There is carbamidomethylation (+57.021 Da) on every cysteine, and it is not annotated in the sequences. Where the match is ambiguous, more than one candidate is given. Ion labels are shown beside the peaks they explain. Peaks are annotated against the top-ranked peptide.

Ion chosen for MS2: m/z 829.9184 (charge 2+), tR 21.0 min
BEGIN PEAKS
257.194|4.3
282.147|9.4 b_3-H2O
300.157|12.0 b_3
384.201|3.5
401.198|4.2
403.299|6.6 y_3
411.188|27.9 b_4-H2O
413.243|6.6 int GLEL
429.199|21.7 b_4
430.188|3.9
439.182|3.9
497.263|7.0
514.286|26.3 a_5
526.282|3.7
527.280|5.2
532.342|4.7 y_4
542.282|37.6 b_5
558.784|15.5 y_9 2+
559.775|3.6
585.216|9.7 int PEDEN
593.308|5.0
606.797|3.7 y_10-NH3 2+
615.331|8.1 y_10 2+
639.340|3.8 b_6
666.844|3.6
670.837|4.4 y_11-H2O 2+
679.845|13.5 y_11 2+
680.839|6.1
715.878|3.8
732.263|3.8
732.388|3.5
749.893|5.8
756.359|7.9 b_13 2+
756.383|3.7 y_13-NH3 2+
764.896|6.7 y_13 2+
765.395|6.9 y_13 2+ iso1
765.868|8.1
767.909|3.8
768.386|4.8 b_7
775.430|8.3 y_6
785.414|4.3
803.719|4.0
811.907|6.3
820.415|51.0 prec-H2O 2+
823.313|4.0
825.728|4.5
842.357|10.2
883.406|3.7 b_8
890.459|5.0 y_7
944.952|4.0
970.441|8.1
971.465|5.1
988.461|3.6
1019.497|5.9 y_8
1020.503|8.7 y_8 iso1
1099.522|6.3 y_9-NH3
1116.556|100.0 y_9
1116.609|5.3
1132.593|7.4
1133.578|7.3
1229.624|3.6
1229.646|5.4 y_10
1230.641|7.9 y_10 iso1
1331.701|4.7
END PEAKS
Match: EGLELPEDENEKKK as its M+1 isotope
Match probability: 90%
Formula: C70H116N18O28 | Calculated mass: 1656.8206 Da | Precursor neutral mass: 1657.822 Da (M+1 peak) | Order taken from the database: G2-L3, E9-N10

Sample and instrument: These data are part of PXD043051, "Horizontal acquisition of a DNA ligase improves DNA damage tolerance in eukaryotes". The sample was obtained from Adineta vaga. Recorded for this sample: material: whole animal soluble protein extract. Proteins were proteolysed with trypsin. The mass spectrometer was timsTOF Pro.